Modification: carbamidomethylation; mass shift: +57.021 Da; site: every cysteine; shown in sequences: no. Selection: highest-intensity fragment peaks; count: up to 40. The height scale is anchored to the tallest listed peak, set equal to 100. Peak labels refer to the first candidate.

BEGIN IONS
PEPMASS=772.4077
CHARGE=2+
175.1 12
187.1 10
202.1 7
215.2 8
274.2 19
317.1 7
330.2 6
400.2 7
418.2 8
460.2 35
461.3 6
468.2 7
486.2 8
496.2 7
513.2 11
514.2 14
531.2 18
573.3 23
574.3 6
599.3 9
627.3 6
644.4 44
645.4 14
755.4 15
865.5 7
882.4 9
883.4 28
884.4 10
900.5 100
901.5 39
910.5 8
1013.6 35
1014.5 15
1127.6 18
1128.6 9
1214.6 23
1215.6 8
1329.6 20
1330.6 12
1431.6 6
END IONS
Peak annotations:
y1	175.1
a2	187.1
b2	215.2
y2	274.2
b3	330.2
b4-NH3	400.2
y4	460.2
y4 isotope	461.3
b5-H2O	513.2
b5-NH3	514.2
b5	531.2
y5	573.3
y5 isotope	574.3
y11-H2O++ or y11-NH3++	599.3
y6 or b6	644.4
b7-NH3 or y7-NH3	755.4
b8-H2O or y8-H2O	882.4
b8-NH3 or y8-NH3	883.4
y8	900.5
y8 isotope	901.5
y9	1013.6
y9 isotope	1014.5
y10	1127.6
y10 isotope	1128.6
y11	1214.6
y11 isotope	1215.6
y12	1329.6
y12 isotope	1330.6
Top candidate: ITDSNIQQALGEVR
Certainty: 99%
Runners-up: none close
Formula: C64H110N20O24
Calculated mass: 1542.8002 Da
Explained intensity: 85%
Backbone bonds with an ion: 9 of 13
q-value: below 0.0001

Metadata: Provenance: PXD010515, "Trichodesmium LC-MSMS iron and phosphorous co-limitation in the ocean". Sample origin: Trichodesmium erythraeum IMS101. The sample: strain: IMS101. Protease for the digest: trypsin. Data acquired on Orbitrap Fusion. Fragments were measured at unit resolution, so match them within 0.5 m/z.